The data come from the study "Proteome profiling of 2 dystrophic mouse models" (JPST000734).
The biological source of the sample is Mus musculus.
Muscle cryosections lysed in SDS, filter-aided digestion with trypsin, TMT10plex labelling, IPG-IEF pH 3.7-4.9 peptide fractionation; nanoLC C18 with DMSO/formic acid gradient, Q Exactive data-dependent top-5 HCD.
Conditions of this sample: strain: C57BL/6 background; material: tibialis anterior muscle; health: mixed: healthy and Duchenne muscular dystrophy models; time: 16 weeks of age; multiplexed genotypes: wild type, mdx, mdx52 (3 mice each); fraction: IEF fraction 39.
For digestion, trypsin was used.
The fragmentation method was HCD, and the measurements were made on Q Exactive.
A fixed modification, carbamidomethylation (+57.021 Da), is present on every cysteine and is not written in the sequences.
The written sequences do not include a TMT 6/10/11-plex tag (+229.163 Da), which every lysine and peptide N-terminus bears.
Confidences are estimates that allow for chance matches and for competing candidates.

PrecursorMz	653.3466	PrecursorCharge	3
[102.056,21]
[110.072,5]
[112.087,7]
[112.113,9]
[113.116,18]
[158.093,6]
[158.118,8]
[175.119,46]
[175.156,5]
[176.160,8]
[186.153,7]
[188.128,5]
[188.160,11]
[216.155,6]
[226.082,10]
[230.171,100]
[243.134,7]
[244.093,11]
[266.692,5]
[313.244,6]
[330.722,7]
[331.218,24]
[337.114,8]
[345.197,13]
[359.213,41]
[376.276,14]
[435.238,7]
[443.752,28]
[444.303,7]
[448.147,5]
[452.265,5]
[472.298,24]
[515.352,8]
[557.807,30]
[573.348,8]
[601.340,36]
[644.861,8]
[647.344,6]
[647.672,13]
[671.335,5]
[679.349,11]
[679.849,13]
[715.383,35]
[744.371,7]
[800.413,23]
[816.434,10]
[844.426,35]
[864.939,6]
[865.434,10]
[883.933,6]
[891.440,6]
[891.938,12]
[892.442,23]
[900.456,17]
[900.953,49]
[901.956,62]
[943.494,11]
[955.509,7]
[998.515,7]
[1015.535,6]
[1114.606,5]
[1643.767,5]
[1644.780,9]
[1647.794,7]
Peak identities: y1 = 175.119, y2++ = 266.692, y3++ = 330.722, y5++ = 443.752, y6 = 1015.535, y7 = 1114.606, y7++ = 557.807, y9++ = 679.349, y11++ = 800.413, b1 = 359.213, b2 = 472.298, b3 = 601.340, b4 = 715.383, b5 = 844.426, b6 = 943.494, y1-NH3 = 158.093, y2-NH3 = 515.352, y5-NH3++ = 435.238, y6-NH3 = 998.515, a1 = 331.218, a2 = 444.303, a3 = 573.348, a5 = 816.434, p-H2O+++ = 647.344, p-NH3+++ = 647.672, int. EN-H2O = 226.082, int. LE = 243.134, int. EN = 244.093, imm. E = 102.056, imm. R-NH3 = 112.087, cleaved tag = 230.171, y9++ 13C = 679.849
Leading candidate: ELENEVEN[-17.0265]EQKR
Estimated confidence: possible
Other candidates: ELENEVENEQ[-17.0265]KR, unlikely
Precursor neutral mass: 1957.018 Da